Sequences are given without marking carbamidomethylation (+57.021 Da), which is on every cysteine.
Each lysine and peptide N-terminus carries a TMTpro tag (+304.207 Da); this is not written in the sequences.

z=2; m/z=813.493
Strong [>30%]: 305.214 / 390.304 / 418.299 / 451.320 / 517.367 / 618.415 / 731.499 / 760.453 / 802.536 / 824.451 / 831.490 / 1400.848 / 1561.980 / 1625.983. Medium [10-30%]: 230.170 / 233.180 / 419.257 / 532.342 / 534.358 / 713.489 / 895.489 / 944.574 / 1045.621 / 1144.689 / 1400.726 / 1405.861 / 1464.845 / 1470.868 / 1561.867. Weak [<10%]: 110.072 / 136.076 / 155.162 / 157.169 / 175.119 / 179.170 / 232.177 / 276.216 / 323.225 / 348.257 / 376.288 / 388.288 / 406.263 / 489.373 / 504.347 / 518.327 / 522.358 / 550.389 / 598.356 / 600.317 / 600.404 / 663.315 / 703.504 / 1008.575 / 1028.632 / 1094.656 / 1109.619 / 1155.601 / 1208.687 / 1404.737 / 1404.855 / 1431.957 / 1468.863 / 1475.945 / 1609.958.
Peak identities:
* 451.320 = y1
* 598.356 = y2
* 824.451 = y4
* 895.489 = y5
* 1008.575 = y6
* 1109.619 = y7
* 1208.687 = y8
* 418.299 = b1
* 517.367 = b2
* 618.415 = b3
* 731.499 = b4
* 802.536 = b5
* 1028.632 = b7
* 534.358 = y2-CH4SO
* 760.453 = y4-CH4SO
* 831.490 = y5-CH4SO
* 944.574 = y6-CH4SO
* 1045.621 = y7-CH4SO
* 1144.689 = y8-CH4SO
* 600.404 = b3-H2O
* 713.489 = b4-H2O
* 390.304 = a1
* 489.373 = a2
* 703.504 = a4
* 1625.983 = precursor
* 305.214 = cleaved tag
Putative peptide: IVTLAPEM[Oxidation]K [0.99]
PTMs: oxidation on M8
Molecular formula: C61[13C]14H130N12[15N]4O20S
Explained intensity: 63%
Cleavages seen: 7 of 8
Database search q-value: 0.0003
Organism: Python bivittatus
Neutral mass: 1624.971 Da
Residues whose order the peaks leave open: P6-E7

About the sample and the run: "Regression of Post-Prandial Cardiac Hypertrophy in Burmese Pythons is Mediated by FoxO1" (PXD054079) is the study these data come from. Sample source (organism): Python bivittatus. Experimental condition: material: heart ventricle tissue; mixed: pooled feeding timepoints (TMT multiplex). Cleaved with trypsin. Measured on Q Exactive HF-X. Note that fragments of known charge are reported as if singly charged.